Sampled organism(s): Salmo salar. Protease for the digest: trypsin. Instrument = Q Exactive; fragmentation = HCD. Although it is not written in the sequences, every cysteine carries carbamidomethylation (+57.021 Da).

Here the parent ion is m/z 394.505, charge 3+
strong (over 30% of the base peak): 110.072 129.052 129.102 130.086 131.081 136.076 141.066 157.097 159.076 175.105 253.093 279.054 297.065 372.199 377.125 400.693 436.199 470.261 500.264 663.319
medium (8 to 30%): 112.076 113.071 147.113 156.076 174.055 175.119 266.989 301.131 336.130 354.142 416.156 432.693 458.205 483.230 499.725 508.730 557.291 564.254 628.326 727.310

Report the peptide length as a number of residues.
10 amino acid residues.

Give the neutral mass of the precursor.
First m/z − 1.00728, then × 3: 1180.493 Da.

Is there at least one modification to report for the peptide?
Yes, it carries oxidation on M9.

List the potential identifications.
TTDHYQGGM[Oxidation]R (0.99)

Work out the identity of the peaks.
H immonium 110.072, Y immonium 136.076, a2 175.105, y1 175.119, y4-CH4SO 372.199, y7-CH4SO++ 400.693, y7++ 432.693, y4 436.199, y5 564.254, y6-CH4SO 663.319, y6 727.310

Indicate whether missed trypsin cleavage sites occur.
Missed cleavages: none.

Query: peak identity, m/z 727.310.
The signal at m/z 727.310 is annotated y6: the last 6 residues (YQGGMR), charge 1+.

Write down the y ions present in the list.
y1, y4, y5, y6 and y7.